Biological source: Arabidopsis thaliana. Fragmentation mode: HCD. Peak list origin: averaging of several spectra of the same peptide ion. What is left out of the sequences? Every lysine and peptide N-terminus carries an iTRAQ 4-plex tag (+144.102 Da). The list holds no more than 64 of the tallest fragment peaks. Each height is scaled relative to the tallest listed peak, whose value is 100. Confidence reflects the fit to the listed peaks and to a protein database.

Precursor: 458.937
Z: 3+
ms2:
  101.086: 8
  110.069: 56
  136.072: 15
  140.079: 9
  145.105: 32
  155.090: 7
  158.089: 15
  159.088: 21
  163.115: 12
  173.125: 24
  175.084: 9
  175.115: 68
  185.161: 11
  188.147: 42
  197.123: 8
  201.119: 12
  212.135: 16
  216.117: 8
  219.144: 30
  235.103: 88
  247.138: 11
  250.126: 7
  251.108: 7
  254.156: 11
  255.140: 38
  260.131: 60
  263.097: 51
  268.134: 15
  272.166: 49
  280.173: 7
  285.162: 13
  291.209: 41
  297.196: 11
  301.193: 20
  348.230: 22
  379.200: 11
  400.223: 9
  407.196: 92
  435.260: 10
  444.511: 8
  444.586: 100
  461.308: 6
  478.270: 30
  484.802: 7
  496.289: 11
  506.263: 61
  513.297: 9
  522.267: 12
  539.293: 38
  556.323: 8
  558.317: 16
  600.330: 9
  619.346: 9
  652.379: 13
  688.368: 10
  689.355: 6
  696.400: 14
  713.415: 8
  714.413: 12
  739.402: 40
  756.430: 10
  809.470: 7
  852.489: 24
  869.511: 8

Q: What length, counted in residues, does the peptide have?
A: Its length is 10 residues.

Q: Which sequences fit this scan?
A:
1. DFVLSIQRPR | 99%

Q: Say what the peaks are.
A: 145.105 (tag ion) | 158.089 (y1-NH3+) | 173.125 (internal LS-CO) | 175.115 (y1+) | 201.119 (internal LS) | 219.144 (internal FV-CO) | 247.138 (internal FV) | 254.156 (y2-H2O+) | 255.140 (y2-NH3+) | 260.131 (b1+) | 272.166 (y2+) | 285.162 (internal QR) | 379.200 (a2+) | 407.196 (b2+) | 435.260 (y7++) | 478.270 (a3+) | 506.263 (b3+) | 539.293 (y4-NH3+) | 556.323 (y4+) | 619.346 (b4+) | 652.379 (y5-NH3+) | 688.368 (b5-H2O+) | 739.402 (y6-NH3+) | 756.430 (y6+) | 852.489 (y7-NH3+) | 869.511 (y7+)